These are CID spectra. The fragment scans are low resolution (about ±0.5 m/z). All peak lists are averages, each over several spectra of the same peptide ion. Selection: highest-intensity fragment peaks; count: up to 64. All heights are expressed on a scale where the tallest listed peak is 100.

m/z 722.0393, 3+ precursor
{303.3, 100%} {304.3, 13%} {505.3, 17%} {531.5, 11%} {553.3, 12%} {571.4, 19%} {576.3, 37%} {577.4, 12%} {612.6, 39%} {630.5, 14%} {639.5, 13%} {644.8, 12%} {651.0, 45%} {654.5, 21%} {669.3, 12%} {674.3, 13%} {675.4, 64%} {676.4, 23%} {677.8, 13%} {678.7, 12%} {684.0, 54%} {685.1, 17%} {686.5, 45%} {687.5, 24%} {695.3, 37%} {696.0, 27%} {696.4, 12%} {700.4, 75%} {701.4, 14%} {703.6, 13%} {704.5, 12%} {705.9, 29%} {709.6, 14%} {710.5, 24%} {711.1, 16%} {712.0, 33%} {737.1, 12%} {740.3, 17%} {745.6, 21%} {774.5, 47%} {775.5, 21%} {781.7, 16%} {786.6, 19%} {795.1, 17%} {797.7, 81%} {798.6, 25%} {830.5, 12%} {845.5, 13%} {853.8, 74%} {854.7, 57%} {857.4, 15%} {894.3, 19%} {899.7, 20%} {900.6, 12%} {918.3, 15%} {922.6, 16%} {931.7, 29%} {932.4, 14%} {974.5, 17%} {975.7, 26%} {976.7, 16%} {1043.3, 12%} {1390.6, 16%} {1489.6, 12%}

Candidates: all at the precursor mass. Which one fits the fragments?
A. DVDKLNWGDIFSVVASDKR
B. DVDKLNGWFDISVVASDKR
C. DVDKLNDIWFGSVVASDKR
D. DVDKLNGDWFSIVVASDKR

Option D. Matched b and y ion counts: 20 for A, 21 for B, 19 for C and 25 for D.

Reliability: almost certain
Peak labels:
303.3 y(2)+
505.3 y(4)+
553.3 b(5)-H2O+
571.4 b(5)+
576.3 y(5)+
577.4 y(5)+ M+1
612.6 y(16)+++
630.5 b(11)-H2O++
639.5 b(11)++
651.0 y(17)+++
654.5 y(11)++
675.4 y(6)+
676.4 y(6)+ M+1
684.0 y(18)+++
696.0 b(12)++
712.0 y(12)++
740.3 y(13)++
745.6 b(13)++
774.5 y(7)+
775.5 y(7)+ M+1
795.1 b(14)++
797.7 y(14)++
830.5 b(15)++
853.8 y(15)++
857.4 b(8)+
918.3 y(16)++
922.6 b(17)-H2O++
931.7 b(17)++
974.5 y(9)+
975.7 y(17)++
1390.6 b(12)+
1489.6 b(13)+